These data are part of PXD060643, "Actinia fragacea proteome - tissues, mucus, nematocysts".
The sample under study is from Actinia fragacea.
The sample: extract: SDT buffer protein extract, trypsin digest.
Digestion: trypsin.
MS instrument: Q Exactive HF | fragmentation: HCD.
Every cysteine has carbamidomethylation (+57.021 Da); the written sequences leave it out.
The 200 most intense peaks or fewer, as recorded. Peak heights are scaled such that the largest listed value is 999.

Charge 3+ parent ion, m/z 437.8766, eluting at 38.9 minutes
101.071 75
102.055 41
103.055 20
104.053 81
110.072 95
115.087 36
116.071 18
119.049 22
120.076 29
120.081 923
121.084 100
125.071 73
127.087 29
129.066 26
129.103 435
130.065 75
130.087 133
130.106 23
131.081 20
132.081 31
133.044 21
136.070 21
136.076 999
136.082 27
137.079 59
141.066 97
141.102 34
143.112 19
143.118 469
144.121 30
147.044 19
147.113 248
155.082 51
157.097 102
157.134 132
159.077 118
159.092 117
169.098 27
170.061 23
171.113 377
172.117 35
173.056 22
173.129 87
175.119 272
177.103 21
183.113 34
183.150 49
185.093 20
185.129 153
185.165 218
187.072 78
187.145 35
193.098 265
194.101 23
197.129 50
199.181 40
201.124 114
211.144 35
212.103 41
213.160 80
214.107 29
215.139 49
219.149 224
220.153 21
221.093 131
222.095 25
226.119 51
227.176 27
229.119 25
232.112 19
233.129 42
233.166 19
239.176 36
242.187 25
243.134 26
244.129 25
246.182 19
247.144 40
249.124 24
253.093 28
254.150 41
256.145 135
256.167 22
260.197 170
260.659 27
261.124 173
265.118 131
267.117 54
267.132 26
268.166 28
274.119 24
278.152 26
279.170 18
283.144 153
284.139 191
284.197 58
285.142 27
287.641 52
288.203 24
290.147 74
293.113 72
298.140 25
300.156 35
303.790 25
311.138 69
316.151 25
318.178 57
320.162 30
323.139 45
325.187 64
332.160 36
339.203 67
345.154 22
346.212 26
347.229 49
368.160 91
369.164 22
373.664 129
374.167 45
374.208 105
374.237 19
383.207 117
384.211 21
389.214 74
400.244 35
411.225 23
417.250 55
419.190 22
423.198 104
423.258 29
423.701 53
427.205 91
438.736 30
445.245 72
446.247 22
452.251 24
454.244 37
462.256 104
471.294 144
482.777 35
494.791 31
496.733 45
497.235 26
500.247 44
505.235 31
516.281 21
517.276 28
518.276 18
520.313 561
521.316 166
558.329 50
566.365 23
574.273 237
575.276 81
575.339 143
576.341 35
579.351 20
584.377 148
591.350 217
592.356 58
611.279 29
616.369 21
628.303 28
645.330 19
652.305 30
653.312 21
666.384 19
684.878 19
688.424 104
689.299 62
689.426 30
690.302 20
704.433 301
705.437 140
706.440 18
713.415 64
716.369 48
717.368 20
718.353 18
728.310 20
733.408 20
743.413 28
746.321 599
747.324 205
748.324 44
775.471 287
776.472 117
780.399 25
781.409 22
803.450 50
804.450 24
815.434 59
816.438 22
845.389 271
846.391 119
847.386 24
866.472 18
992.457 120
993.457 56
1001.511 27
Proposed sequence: VGYFVGDFHDR, very high
Mods: none
Calculated mass: 1310.6044 Da
Mass error: +2.7 ppm
Matched intensity: 34%
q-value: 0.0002
From protein: Protocadherin-like protein (LOC116305383, A0A6P8IZC5)
Residues: 3419-3429
Precursor neutral mass: 1310.608 Da
Stretches of unproven order: V1-G2
Interpreted peaks: 136.076: imm. Y; 120.081: imm. F; 746.321: y6; 129.103: a2; 175.119: y1; 845.389: y7; 574.273: y4; 747.324: y6 isotope; 373.664: y6++; 992.457: y8; 846.391: y7 isotope; 423.198: y7++; 157.097: b2; 121.084: imm. F isotope; 110.072: imm. H; 368.160: internal-GYF; 427.205: y3; 575.276: y4 isotope; 290.147: y2; 689.299: y5; 137.079: imm. Y isotope; 993.457: y8 isotope; 423.701: y7++ isotope; 287.641: y4++; 374.167: y6++ isotope; 496.733: y8++; 748.324: y6 2nd isotope; 320.162: b3; 214.107: y3++; 497.235: y8++ isotope; 130.106: a2 isotope; 369.164: internal-GYF isotope; 345.154: y5++; 419.190: internal-FVGD; 728.310: y6-H2O; 690.302: y5 isotope